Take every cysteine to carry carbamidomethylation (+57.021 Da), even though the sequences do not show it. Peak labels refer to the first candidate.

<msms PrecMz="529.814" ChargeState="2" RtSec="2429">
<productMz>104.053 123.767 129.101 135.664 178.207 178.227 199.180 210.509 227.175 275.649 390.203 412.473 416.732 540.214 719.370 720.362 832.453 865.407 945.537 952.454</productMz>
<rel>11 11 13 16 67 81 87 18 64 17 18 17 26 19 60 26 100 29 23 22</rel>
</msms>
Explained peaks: y4 = 390.203, y6 +SK[GG] = 719.370, y7 +L = 832.453, y7²⁺ = 416.732, y8 +L = 945.537, b2 +LL = 227.175, y1-H2O = 129.101, a2 = 199.180
Best hit: LLLSK[GG]GADK
Probability correct: 70%
Competing matches: LLLSEQLSR (25%)
Measured neutral mass: 1057.613 Da

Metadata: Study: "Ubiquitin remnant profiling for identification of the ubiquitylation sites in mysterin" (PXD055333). The origin of the sample is Homo sapiens. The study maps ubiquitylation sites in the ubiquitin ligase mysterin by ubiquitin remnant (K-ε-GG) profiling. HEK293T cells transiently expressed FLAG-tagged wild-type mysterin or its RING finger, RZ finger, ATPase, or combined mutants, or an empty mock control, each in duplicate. Recorded for this sample: strain: HEK293T; material: cells; extract: K-ε-GG ubiquitin remnant peptide enrichment. Digested with trypsin. The peptide ions were fragmented by HCD; the mass spectrometer was Orbitrap Fusion Lumos.